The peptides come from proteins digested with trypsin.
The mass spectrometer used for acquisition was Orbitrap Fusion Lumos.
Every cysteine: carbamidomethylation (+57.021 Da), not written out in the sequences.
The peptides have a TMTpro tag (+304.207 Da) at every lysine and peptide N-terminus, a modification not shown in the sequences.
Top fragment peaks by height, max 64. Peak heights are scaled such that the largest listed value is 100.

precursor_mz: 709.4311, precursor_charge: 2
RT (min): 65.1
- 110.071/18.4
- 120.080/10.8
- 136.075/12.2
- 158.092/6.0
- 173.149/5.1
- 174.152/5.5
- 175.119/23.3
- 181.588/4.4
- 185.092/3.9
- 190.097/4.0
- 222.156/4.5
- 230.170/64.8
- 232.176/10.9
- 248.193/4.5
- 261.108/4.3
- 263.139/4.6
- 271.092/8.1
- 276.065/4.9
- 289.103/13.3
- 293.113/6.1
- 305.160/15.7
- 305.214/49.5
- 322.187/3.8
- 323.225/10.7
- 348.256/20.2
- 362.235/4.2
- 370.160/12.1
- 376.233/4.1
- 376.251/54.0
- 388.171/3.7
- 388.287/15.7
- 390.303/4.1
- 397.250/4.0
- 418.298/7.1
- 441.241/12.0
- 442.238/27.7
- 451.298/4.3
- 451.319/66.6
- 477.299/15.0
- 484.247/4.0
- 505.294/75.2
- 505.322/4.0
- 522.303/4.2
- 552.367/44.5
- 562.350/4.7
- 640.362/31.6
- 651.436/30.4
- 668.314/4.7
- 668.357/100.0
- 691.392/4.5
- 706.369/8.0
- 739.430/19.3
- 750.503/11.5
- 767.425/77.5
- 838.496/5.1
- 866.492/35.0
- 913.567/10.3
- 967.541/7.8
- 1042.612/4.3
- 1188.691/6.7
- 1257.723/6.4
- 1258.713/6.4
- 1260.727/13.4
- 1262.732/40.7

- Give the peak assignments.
  451.319: y1 +K
552.367: y2 +T
651.436: y3 +V
750.503: y4 +V
913.567: y5 +Y
1042.612: y6 +E
376.251: b1 +A
505.294: b2 +E
668.357: b3 +Y
767.425: b4 +V
866.492: b5 +V
967.541: b6 +T
348.256: a1
477.299: a2
640.362: a3
739.430: a4
838.496: a5
263.139: int(YV)
293.113: int(EY)
136.075: Y immonium
305.214: tag ion

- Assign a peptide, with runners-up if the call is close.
  AEYVVTK, 0.99

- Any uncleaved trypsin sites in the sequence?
  No missed cleavages.

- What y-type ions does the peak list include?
  y1, y2, y3, y4, y5 and y6.

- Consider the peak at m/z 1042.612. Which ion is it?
  The ion y6 accounts for m/z 1042.612: the last 6 residues (EYVVTK), charge 1+.

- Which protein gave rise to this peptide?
  NADH dehydrogenase [ubiquinone] iron-sulfur protein 7, mitochondrial (Ndufs7, Q9DC70), residues 71 to 77.